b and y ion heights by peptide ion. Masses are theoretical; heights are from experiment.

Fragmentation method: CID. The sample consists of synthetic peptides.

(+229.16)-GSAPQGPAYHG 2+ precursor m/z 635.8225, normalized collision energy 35
	213.0982 Th, 76.5 y2
	287.1917 Th, 5.9 b1
	301.1401 Th, 29.4 y6^2
	374.2237 Th, 17.7 b2
	376.1616 Th, 35.3 y3
	413.6957 Th, 94.1 y8^2
	445.2608 Th, 70.6 b3
	447.1987 Th, 17.7 y4
	449.2143 Th, 100.0 y9^2
	542.3136 Th, 29.4 b4
	544.2514 Th, 41.2 y5
	601.2729 Th, 76.5 y6
	670.3721 Th, 82.4 b5
	727.3936 Th, 52.9 b6
	729.3315 Th, 23.5 y7
	826.3842 Th, 23.5 y8
	895.4835 Th, 76.5 b8
	897.4213 Th, 58.8 y9
	1058.5469 Th, 70.6 b9

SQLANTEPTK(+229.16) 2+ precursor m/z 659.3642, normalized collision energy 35
	216.0979 Th, 4.0 b2
	329.1819 Th, 9.0 b3
	376.2757 Th, 8.0 y1
	400.2191 Th, 8.0 b4
	402.7369 Th, 2.0 y5^2
	459.7583 Th, 3.0 y6^2
	477.3234 Th, 2.0 y2
	495.2769 Th, 2.0 y7^2
	514.2620 Th, 9.0 b5
	551.8189 Th, 19.0 y8^2
	574.3762 Th, 100.0 y3
	615.3097 Th, 19.0 b6
	703.4188 Th, 17.0 y4
	744.3522 Th, 20.0 b7
	804.4664 Th, 11.0 y5
	918.5094 Th, 13.0 y6
	942.4527 Th, 2.0 b9
	989.5465 Th, 10.0 y7
	1102.6306 Th, 1.0 y8

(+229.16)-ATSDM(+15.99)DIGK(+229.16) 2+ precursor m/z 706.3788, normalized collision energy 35
	376.2757 Th, 75.0 y1
	433.2972 Th, 25.0 y2
	489.2870 Th, 25.0 b3
	546.3813 Th, 100.0 y3
	604.3140 Th, 75.0 b4
	661.4082 Th, 25.0 y4
	808.4436 Th, 25.0 y5
	866.3763 Th, 75.0 b6
	1036.4818 Th, 25.0 b8

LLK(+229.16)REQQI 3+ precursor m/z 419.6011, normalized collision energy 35
	132.1019 Th, 4.0 y1
	227.1754 Th, 3.0 b2
	260.1605 Th, 3.0 y2
	292.7203 Th, 4.0 b3^2
	370.7708 Th, 12.0 b4^2
	388.2191 Th, 4.0 y3
	435.2921 Th, 4.0 b5^2
	499.3214 Th, 30.0 b6^2
	515.8140 Th, 8.0 y6^2
	563.3507 Th, 100.0 b7^2
	572.3560 Th, 6.0 y7^2

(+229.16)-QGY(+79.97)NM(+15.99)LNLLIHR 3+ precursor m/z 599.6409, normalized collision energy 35
	175.1190 Th, 10.6 y1
	269.6766 Th, 2.1 y4^2
	312.1779 Th, 40.4 y2
	326.2187 Th, 6.4 y5^2
	358.2288 Th, 10.6 b1
	383.2401 Th, 19.2 y6^2
	415.2502 Th, 8.5 b2
	425.2619 Th, 80.8 y3
	439.7822 Th, 23.4 y7^2
	513.2999 Th, 14.9 y8^2
	538.3460 Th, 100.0 y4
	570.3214 Th, 17.0 y9^2
	651.4301 Th, 63.8 y5
	658.2799 Th, 17.0 b3
	720.3469 Th, 17.0 y11^2
	765.4730 Th, 97.9 y6
	772.3228 Th, 44.7 b4
	811.9018 Th, 34.1 b11^2
	878.5571 Th, 19.2 y7
	919.3582 Th, 53.2 b5
	1025.5924 Th, 2.1 y8
	1032.4423 Th, 12.8 b6
	1146.4852 Th, 4.3 b7
	1485.7374 Th, 2.1 b10

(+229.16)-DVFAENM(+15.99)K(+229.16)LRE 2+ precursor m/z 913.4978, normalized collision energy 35
	304.1616 Th, 1.3 y2
	345.1971 Th, 20.0 b1
	417.2456 Th, 2.7 y3
	444.2656 Th, 14.7 b2
	518.2946 Th, 2.7 y6^2
	591.3340 Th, 17.3 b3
	662.3711 Th, 12.0 b4
	691.8686 Th, 2.7 y9^2
	705.3786 Th, 1.3 b8^2
	741.4028 Th, 100.0 y10^2
	761.9207 Th, 2.7 b9^2
	774.5035 Th, 5.3 y4
	791.4137 Th, 33.3 b5
	839.9712 Th, 24.0 b10^2
	1035.5818 Th, 17.3 y6
	1052.4921 Th, 1.3 b7
	1164.6244 Th, 5.3 y7
	1235.6615 Th, 8.0 y8
	1382.7300 Th, 8.0 y9
	1481.7983 Th, 5.3 y10
	1522.8340 Th, 2.7 b9

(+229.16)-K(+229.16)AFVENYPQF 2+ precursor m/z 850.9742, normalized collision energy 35
	294.1448 Th, 1.0 y2
	391.1976 Th, 39.0 y3
	517.3259 Th, 10.0 b5^2
	554.2609 Th, 7.0 y4
	574.3474 Th, 48.0 b6^2
	587.4281 Th, 6.0 b1
	655.8791 Th, 100.0 b7^2
	658.4652 Th, 5.0 b2
	668.3038 Th, 1.0 y5
	704.4055 Th, 18.0 b8^2
	768.4348 Th, 77.0 b9^2
	797.3464 Th, 1.0 y6
	805.5336 Th, 8.0 b3
	904.6021 Th, 11.0 b4
	1033.6447 Th, 14.0 b5
	1147.6876 Th, 21.0 b6
	1310.7509 Th, 83.0 b7

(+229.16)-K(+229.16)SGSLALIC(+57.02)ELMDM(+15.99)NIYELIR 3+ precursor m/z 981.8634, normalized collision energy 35
	288.2030 Th, 3.4 y2
	401.2871 Th, 8.0 y3
	409.7604 Th, 2.3 b4^2
	466.3025 Th, 6.8 b5^2
	501.8210 Th, 17.0 b6^2
	530.3297 Th, 17.0 y4
	534.2813 Th, 1.1 y8^2
	558.3631 Th, 37.5 b7^2
	587.4281 Th, 3.4 b1
	614.9051 Th, 26.1 b8^2
	657.3151 Th, 3.4 y10^2
	674.4601 Th, 3.4 b2
	693.3930 Th, 29.5 y5
	694.9204 Th, 18.2 b9^2
	713.8571 Th, 8.0 y11^2
	731.4816 Th, 4.5 b3
	759.4417 Th, 61.4 b10^2
	778.3784 Th, 2.3 y12^2
	806.4771 Th, 9.1 y6
	815.9838 Th, 80.7 b11^2
	818.5136 Th, 8.0 b4
	858.3937 Th, 14.8 y13^2
	881.5040 Th, 40.9 b12^2
	914.9357 Th, 8.0 y14^2
	920.5200 Th, 18.2 y7
	931.5977 Th, 18.2 b5
	939.0175 Th, 42.0 b13^2
	1002.6348 Th, 4.5 b6
	1012.5352 Th, 5.7 b14^2
	1063.5383 Th, 2.3 y17^2
	1067.5554 Th, 14.8 y8
	1069.5566 Th, 15.9 b15^2
	1115.7189 Th, 8.0 b7
	1126.0986 Th, 44.3 b16^2
	1135.5651 Th, 3.4 y19^2
	1179.0811 Th, 2.3 y20^2
	1182.5823 Th, 25.0 y9
	1207.6304 Th, 31.8 b17^2
	1228.8030 Th, 11.4 b8
	1272.1516 Th, 30.7 b18^2
	1313.6228 Th, 26.1 y10
	1328.6936 Th, 25.0 b19^2
	1385.2357 Th, 100.0 b20^2
	1388.8336 Th, 3.4 b9
	1426.7069 Th, 11.4 y11
	1517.8762 Th, 3.4 b10
	1555.7495 Th, 4.5 y12
	1630.9602 Th, 2.3 b11
	1715.7802 Th, 6.8 y13
	1762.0007 Th, 1.1 b12

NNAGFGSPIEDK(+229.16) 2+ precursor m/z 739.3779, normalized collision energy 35
	229.0931 Th, 6.0 b2
	300.1302 Th, 7.0 b3
	357.1517 Th, 8.0 b4
	376.2757 Th, 12.0 y1
	459.2607 Th, 6.0 y6^2
	487.7714 Th, 17.0 y7^2
	491.3027 Th, 12.0 y2
	504.2201 Th, 12.0 b5
	561.2416 Th, 9.0 b6
	589.8163 Th, 18.0 y9^2
	620.3453 Th, 17.0 y3
	625.3349 Th, 61.0 y10^2
	648.2736 Th, 21.0 b7
	682.3564 Th, 9.0 y11^2
	733.4293 Th, 14.0 y4
	830.4821 Th, 100.0 y5
	858.4105 Th, 5.0 b9
	917.5141 Th, 27.0 y6
	974.5356 Th, 79.0 y7
	987.4531 Th, 5.0 b10
	1102.4800 Th, 8.0 b11
	1121.6040 Th, 16.0 y8
	1178.6255 Th, 30.0 y9
	1249.6626 Th, 7.0 y10

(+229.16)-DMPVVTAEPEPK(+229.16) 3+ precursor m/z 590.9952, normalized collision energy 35
	237.1679 Th, 4.0 y2^2
	301.6892 Th, 1.0 y3^2
	345.1971 Th, 2.0 b1
	350.2156 Th, 63.0 y4^2
	376.2757 Th, 14.0 y1
	414.7369 Th, 6.0 y5^2
	450.2554 Th, 3.0 y6^2
	473.3285 Th, 46.0 y2
	476.2376 Th, 4.0 b2
	500.7793 Th, 6.0 y7^2
	550.3135 Th, 2.0 y8^2
	573.2904 Th, 15.0 b3
	599.8477 Th, 1.0 y9^2
	602.3711 Th, 6.0 y3
	648.3741 Th, 10.0 y10^2
	672.3588 Th, 10.0 b4
	699.4238 Th, 100.0 y4
	771.4272 Th, 23.0 b5
	828.4664 Th, 8.0 y5
	872.4749 Th, 8.0 b6
	943.5120 Th, 5.0 b7
	1072.5546 Th, 36.0 b8

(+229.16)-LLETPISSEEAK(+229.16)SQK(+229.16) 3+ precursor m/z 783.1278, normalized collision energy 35
	343.2543 Th, 49.1 b1
	376.2757 Th, 27.1 y1
	456.3383 Th, 37.3 b2
	474.8158 Th, 18.6 y4^2
	504.3343 Th, 13.6 y2
	510.3343 Th, 76.3 y5^2
	574.8556 Th, 54.2 y6^2
	585.3809 Th, 88.1 b3
	591.3663 Th, 52.5 y3
	639.3769 Th, 8.5 y7^2
	682.8929 Th, 15.3 y8^2
	686.4286 Th, 81.3 b4
	726.4089 Th, 35.6 y9^2
	831.4774 Th, 100.0 y11^2
	879.0085 Th, 30.5 b12^2
	882.0012 Th, 76.3 y12^2
	896.5654 Th, 20.3 b6
	922.5245 Th, 1.7 b13^2
	946.5225 Th, 49.1 y13^2
	948.6243 Th, 16.9 y4
	983.5975 Th, 10.2 b7
	986.5538 Th, 20.3 b14^2
	1003.0645 Th, 83.1 y14^2
	1019.6614 Th, 16.9 y5
	1070.6295 Th, 3.4 b8
	1148.7040 Th, 10.2 y6
	1199.6721 Th, 13.6 b9
	1277.7466 Th, 3.4 y7
	1328.7147 Th, 18.6 b10
	1364.7786 Th, 6.8 y8
	1399.7518 Th, 5.1 b11
	1451.8105 Th, 8.5 y9
	1564.8947 Th, 1.7 y10
	1661.9474 Th, 6.8 y11

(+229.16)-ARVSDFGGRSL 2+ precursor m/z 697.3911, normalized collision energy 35
	301.2073 Th, 1.0 b1
	419.7063 Th, 1.0 y8^2
	457.3084 Th, 3.0 b2
	588.3278 Th, 8.0 b9^2
	636.3464 Th, 100.0 y6
	643.4089 Th, 2.0 b4
	751.3734 Th, 1.0 y7
	758.4358 Th, 93.0 b5
	838.4053 Th, 2.0 y8
	937.4738 Th, 4.0 y9
	1019.5472 Th, 2.0 b8